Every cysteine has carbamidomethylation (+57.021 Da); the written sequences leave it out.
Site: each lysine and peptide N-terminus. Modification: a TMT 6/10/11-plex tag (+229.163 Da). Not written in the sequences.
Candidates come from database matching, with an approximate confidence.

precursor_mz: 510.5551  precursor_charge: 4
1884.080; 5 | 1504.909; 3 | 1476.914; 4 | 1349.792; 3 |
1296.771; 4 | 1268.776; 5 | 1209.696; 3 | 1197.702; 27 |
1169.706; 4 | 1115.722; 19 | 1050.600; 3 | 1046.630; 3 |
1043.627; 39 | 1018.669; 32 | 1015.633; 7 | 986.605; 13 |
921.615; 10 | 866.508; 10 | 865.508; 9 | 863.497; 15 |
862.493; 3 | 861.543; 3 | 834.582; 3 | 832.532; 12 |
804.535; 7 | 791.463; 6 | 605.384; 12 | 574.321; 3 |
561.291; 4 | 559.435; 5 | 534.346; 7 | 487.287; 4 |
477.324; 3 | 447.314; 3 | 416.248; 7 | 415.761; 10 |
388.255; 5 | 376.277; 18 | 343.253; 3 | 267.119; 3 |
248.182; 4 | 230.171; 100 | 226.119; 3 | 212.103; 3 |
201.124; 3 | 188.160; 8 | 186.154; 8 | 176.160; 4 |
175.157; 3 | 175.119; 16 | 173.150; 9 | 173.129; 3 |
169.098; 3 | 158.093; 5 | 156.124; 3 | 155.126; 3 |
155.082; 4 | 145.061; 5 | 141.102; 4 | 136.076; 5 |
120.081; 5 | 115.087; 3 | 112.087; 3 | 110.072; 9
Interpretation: KQDYGPKVNFR
Reliability: 90%
Modifications: only the fixed ones; Precursor mass error: -0.9 ppm; Intensity explained: 30%; Protein: Alpha-ketoglutarate-dependent dioxygenase alkB homolog 4 (ALKBH4, Q9NXW9); Protein positions: 106-116; Organism: Homo sapiens; Observed mass: 2038.191 Da
Matched peaks:
m/z 175.119: y1
m/z 1046.630: y7
m/z 1209.696: y8
m/z 415.761: b3^2
m/z 1050.600: b5
m/z 1504.909: b7
m/z 158.093: y1-NH3
m/z 559.435: a1
m/z 1476.914: a7
m/z 112.087: imm R-NH3
m/z 120.081: imm F
m/z 136.076: imm Y
m/z 230.171: intact tag

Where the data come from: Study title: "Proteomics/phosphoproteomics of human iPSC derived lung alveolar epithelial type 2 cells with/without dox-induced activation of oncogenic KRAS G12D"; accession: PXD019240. The biological material was derived from Homo sapiens. Digestion: trypsin. MS used: Q Exactive HF-X. Peaks come from MaxQuant's processed lists, in which most multiply charged fragments are given as 1+.